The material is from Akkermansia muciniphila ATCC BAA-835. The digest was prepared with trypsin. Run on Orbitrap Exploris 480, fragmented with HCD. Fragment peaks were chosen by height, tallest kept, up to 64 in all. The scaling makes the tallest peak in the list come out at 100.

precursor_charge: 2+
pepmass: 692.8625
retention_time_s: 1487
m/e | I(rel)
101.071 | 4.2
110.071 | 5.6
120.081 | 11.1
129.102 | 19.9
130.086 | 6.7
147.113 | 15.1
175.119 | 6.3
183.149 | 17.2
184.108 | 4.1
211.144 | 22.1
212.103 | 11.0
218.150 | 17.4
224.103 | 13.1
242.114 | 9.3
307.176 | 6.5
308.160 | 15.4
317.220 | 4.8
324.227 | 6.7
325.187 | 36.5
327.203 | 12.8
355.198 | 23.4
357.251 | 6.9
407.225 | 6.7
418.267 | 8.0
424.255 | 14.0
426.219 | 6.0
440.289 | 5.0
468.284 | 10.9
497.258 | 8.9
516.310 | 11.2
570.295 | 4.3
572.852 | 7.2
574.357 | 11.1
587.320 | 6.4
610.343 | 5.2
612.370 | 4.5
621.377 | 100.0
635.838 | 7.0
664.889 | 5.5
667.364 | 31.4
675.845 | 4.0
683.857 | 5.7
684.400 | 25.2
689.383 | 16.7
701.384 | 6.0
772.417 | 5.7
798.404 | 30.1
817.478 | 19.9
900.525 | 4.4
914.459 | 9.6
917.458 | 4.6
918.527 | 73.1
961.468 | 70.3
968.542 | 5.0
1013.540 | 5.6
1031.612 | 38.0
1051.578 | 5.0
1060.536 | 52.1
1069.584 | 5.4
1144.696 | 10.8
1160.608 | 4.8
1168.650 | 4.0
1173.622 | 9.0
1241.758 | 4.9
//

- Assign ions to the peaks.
    175.119 y1
  426.219 y4
  497.258 y5
  610.343 y6
  667.364 y7
  798.404 y8
  961.468 y9
  1060.536 y10
  1173.622 y11
  635.838 y12++
  212.103 b2
  325.187 b3
  424.255 b4
  587.320 b5
  307.176 b3-H2O
  308.160 b3-NH3
  407.225 b4-NH3
  570.295 b5-NH3
  184.108 a2
  683.857 precursor-H2O++
  110.071 imm(H)

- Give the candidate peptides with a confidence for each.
  NPIVYMGIAGHGR (99%)

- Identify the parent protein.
  Cytidyltransferase-related domain protein (Amuc_1747, B2UMK9), residues 128 to 140.

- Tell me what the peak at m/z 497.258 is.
  The ion observed at m/z 497.258 is y5. It represents the last 5 residues (AGHGR), charge 1+.